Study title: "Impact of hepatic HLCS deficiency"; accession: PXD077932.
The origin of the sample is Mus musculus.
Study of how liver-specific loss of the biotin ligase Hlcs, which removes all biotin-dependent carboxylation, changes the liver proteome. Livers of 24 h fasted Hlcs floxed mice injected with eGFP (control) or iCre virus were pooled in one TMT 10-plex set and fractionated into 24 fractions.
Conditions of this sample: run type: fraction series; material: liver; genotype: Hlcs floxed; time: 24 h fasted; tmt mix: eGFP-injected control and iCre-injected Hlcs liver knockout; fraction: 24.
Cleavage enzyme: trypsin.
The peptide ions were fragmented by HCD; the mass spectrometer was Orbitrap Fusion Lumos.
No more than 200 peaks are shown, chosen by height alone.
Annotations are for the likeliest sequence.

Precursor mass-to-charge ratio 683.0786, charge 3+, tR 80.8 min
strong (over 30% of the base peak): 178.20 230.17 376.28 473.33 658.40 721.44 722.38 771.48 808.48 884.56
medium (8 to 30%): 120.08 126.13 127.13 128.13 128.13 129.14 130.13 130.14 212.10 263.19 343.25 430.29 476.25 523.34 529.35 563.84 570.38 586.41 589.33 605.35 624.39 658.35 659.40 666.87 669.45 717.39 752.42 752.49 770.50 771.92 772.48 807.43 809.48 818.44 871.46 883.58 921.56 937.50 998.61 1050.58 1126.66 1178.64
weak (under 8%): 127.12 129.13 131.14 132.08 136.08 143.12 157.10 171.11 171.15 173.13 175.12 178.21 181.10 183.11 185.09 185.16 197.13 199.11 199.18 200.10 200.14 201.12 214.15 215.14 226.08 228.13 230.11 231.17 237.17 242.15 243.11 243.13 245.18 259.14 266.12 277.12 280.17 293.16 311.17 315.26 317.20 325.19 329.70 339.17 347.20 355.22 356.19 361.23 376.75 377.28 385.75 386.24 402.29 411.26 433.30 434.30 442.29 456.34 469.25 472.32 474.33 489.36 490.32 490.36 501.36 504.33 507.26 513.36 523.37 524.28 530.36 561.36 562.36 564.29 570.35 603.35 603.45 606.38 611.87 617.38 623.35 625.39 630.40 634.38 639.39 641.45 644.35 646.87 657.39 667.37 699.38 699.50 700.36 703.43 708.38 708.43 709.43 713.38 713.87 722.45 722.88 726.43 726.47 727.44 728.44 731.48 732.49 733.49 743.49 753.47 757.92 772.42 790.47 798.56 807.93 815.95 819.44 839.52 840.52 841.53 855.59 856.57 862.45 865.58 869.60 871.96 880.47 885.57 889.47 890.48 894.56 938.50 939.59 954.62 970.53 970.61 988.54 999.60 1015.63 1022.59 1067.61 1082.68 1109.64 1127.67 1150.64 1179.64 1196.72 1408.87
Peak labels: 771.48 -> b5, 658.40 -> b4, 721.44 -> y4, 808.48 -> y5, 376.28 -> y1, 884.56 -> b6, 230.17 -> intact tag, 523.34 -> y2, 130.13 -> tag reporter, 624.39 -> y3, 529.35 -> b3, 998.61 -> b7, 126.13 -> tag reporter, 128.13 -> tag reporter, 129.14 -> tag reporter, 921.56 -> y6, 128.13 -> tag reporter, 127.13 -> tag reporter, 120.08 -> imm(F), 130.14 -> tag reporter, 430.29 -> b2, 772.48 -> b5 isotope, 659.40 -> b4 isotope, 1126.66 -> b8, 809.48 -> y5 isotope, 243.11 -> int NQ, 129.13 -> tag reporter, 228.13 -> int LN, 377.28 -> y1 isotope, 743.49 -> a5, 361.23 -> y4^2+, 630.40 -> a4, 171.11 -> int PT-CO, 131.14 -> tag reporter, 127.12 -> tag reporter, 722.45 -> y4 isotope, 317.20 -> b1, 856.57 -> a6, 753.47 -> b5-H2O, 999.60 -> b7 isotope, 885.57 -> b6 isotope, 703.43 -> y4-H2O, 356.19 -> int LNQ, 243.13 -> int EL, 173.13 -> int IS-CO, 183.11 -> int IS-H2O, 970.61 -> a7, 402.29 -> a2, 215.14 -> int EL-CO, 242.15 -> int QI, 200.14 -> int LN-CO, 606.38 -> y3-H2O, 185.09 -> int SP, 199.11 -> int PT, 790.47 -> y5-H2O, 214.15 -> int QI-CO, 625.39 -> y3 isotope, 201.12 -> int IS, 181.10 -> int PT-H2O, 231.17 -> intact tag isotope, 157.10 -> int SP-CO, 1127.67 -> b8 isotope, 501.36 -> a3, 1109.64 -> b8-NH3, 530.36 -> b3 isotope
Candidate sequences: {"(+229.16)-SLVELLNQISPTFK(+229.16)": "99%"}
Monoisotopic mass: 2046.2131 Da
Error: +0.4 ppm
Bond coverage: 13 of 13
Protein's organism: Mus musculus